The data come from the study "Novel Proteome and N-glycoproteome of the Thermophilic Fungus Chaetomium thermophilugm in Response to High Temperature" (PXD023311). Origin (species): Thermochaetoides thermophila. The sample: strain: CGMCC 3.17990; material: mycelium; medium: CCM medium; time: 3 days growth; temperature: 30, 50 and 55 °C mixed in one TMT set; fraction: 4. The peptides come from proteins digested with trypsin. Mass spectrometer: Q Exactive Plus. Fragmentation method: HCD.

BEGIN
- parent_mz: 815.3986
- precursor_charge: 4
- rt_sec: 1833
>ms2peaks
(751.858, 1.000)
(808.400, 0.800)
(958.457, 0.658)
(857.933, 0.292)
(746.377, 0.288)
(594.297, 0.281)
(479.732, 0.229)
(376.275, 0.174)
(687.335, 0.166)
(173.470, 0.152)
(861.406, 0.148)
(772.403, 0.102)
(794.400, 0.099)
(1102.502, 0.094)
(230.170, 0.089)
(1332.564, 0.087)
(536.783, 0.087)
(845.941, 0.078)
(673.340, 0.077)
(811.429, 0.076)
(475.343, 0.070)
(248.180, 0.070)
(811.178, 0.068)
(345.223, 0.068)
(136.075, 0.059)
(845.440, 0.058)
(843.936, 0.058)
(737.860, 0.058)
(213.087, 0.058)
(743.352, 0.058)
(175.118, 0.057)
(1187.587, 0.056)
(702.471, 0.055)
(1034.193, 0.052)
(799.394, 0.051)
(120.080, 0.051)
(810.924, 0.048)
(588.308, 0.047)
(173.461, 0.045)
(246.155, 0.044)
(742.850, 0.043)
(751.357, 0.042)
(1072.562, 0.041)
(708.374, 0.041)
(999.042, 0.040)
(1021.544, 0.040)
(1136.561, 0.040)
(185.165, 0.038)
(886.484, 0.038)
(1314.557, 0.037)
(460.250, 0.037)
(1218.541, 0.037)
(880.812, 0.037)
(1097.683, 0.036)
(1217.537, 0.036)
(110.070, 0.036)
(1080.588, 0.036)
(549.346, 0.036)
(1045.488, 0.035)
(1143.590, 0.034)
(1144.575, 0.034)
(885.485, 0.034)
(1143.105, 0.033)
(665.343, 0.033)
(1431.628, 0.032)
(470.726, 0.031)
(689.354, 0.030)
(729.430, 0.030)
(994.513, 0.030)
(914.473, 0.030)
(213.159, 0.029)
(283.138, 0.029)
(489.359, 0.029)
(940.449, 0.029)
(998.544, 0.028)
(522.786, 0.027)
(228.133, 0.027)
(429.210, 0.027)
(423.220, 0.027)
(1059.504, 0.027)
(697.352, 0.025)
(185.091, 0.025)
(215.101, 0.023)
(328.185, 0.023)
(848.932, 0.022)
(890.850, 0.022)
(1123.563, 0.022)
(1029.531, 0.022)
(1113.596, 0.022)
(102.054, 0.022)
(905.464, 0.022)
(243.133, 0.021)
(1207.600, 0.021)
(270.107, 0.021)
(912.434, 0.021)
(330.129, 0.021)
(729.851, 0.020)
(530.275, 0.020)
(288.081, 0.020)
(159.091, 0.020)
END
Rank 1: (+229.16)-TFTEHNIDWELVIVDDGSPDGTQDVAR 0.99
Elemental formula: C139[13C]4H217N36[15N]O50 | Calculated mass: 3257.5680 Da | Taxon: Chaetomium thermophilum
Peaks accounted for: 175.118 = y1+, 246.155 = y2+, 345.223 = y3+, 460.250 = y4+, 588.308 = y5+, 689.354 = y6+, 746.377 = y7+, 861.406 = y8+, 958.457 = y9+, 479.732 = y9++, 1045.488 = y10+, 1102.502 = y11+, 1217.537 = y12+, 1332.564 = y13+, 1431.628 = y14+, 708.374 = b4+, 845.440 = b5+, 423.220 = b5++, 1072.562 = b7+, 536.783 = b7++, 1187.587 = b8+, 594.297 = b8++, 687.335 = b9++, 751.858 = b10++, 808.400 = b11++, 857.933 = b12++, 914.473 = b13++, 940.449 = y9-H2O+, 470.726 = y9-H2O++, 1314.557 = y13-H2O+, 742.850 = b10-H2O++, 799.394 = b11-H2O++, 848.932 = b12-H2O++, 905.464 = b13-H2O++, 185.091 = int. SP, 185.165 = int. LV-CO, 213.087 = int. PD, 213.159 = int. LV, 215.101 = int. VD, 228.133 = int. NI, 243.133 = int. EL, 270.107 = int. PDG, 288.081 = int. DDG, 328.185 = int. IVD, 330.129 = int. VDD, 429.210 = int. WEL, 102.054 = imm E, 110.070 = imm H, 120.080 = imm F, 159.091 = imm W, 230.170 = tag ion, 743.352 = b10-H2O++ 13C, 1218.541 = y12+ 13C